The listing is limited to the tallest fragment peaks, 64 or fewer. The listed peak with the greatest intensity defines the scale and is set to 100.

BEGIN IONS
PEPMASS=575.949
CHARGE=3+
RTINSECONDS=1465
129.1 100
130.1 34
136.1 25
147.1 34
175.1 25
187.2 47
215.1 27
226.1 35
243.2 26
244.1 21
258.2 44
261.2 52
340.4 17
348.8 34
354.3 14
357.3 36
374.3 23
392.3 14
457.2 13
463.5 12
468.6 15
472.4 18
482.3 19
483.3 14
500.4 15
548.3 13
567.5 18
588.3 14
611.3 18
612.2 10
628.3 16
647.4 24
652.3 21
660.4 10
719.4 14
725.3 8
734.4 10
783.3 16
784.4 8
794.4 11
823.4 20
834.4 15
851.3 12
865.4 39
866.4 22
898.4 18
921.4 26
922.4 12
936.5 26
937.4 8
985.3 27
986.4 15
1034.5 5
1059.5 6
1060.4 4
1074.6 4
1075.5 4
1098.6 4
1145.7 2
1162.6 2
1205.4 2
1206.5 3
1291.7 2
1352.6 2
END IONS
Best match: KNKEQLSDMM[Oxidation]MINK
Posterior probability: 0.60
Other candidates: KNKEQLSDMMM[Oxidation]INK (confidence 0.40)
Protein: Ras GTPase-activating-like protein IQGAP1 (IQGAP1, P46940)
Fragment annotation (best match): 129.1 y1-H2O, 147.1 y1, 215.1 a2, 226.1 b2-NH3, 243.2 b2, 261.2 y2, 354.3 b3-NH3, 374.3 y3, 392.3 y6(2+), 472.4 b8(2+), 482.3 b4-H2O, 500.4 b4, 611.3 b10(2+) or b5-NH3, 628.3 b5, 652.3 y5, 783.3 y6, 784.4 y6 iso1, 898.4 y7, 985.3 y8, 986.4 y8 iso1, 1074.6 b9, 1098.6 y9, 1352.6 b11

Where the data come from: Taxon: Homo sapiens. Experimental condition: strain: HEK; material: cell lysate; extract: GFP-Trap immunoprecipitation, on-bead trypsin/LysC digest; time: 2 days after transfection. Enzyme: trypsin. Instrument = Orbitrap Fusion; fragmentation = HCD. Fragments were measured at unit resolution, so match them within 0.5 m/z.